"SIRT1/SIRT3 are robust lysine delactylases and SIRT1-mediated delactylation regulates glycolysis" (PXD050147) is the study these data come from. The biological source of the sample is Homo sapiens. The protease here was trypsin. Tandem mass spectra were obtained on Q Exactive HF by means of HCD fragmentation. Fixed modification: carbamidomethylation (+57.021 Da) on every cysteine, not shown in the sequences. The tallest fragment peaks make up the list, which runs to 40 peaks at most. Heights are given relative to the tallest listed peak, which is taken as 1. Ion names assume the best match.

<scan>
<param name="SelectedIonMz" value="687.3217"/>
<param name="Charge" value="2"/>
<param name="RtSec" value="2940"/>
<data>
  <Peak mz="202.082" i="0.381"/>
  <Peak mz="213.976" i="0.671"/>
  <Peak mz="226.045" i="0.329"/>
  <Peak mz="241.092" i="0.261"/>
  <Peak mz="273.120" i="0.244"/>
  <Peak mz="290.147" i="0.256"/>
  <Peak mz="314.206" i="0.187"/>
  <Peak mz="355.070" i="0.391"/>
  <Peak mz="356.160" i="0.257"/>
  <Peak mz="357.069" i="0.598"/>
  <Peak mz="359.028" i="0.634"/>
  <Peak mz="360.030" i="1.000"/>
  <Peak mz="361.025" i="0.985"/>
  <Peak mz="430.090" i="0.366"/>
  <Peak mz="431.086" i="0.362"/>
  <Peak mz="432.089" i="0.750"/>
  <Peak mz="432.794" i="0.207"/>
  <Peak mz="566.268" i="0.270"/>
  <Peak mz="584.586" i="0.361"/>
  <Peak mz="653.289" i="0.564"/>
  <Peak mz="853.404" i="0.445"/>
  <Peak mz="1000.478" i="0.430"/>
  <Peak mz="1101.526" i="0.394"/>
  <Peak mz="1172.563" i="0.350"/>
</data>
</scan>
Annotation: y2 (290.147); y5 (653.289); y6 (853.404); y7 (1000.478); y8 (1101.526); y9 (1172.563); b2 (202.082); b3 (273.120); b4-H2O (356.160)
Best hit: NSATFK[+72.0211]SFEDR, moderate, 75%